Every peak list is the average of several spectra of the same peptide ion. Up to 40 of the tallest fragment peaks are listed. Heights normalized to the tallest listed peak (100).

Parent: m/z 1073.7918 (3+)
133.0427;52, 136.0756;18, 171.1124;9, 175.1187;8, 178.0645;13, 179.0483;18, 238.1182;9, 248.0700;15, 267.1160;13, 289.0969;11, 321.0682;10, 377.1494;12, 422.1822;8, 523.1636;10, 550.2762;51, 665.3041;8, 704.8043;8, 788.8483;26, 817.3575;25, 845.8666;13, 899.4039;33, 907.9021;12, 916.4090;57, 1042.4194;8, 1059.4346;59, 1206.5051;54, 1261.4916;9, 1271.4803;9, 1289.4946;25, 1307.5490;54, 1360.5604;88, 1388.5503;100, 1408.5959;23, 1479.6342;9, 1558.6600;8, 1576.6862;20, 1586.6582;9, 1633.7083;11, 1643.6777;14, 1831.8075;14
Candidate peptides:
- MYC[Carbamidomethyl]C[Carbamidomethyl]ALRSC[Carbamidomethyl]SVPTGPATTFC[Carbamidomethyl]SFDKSC[Carbamidomethyl]R [0.99]
Formula: C132H207N39O43S6
Calculated mass: 3218.3534 Da
Share of listed intensity explained: 90%
Protein: Keratin-associated protein 3-1 (KRTAP3-1, Q9BYR8)
Protein positions: 1-27
Residues whose order the peaks leave open: M1-S8, C9-S10, P12-T13, S21-F22, S25-C26
What each peak is:
m/z 133.04: C(cam) immonium
m/z 136.08: Y immonium
m/z 175.12: y1
m/z 248.07: internal SC[Carbamidomethyl]
m/z 267.12: a2
m/z 321.07: internal C[Carbamidomethyl]C[Carbamidomethyl]
m/z 422.18: y3
m/z 550.28: y4
m/z 665.30: y5
m/z 704.80: y11(2+)
m/z 788.85: y13(2+)
m/z 817.36: y14(2+)
m/z 899.40: y7
m/z 907.90: y16-NH3(2+)
m/z 916.41: y16(2+)
m/z 1042.42: b8
m/z 1059.43: y8
m/z 1206.51: y9
m/z 1261.49: a10
m/z 1271.48: b10-H2O
m/z 1289.49: b10
m/z 1307.55: y10
m/z 1360.56: a11
m/z 1388.55: b11
m/z 1408.60: y11
m/z 1479.63: y12
m/z 1558.66: a13
m/z 1576.69: y13
m/z 1586.66: b13
m/z 1633.71: y14
m/z 1643.68: b14
m/z 1831.81: y16

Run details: The biological source of the sample is Homo sapiens. Peptide fragmentation: HCD.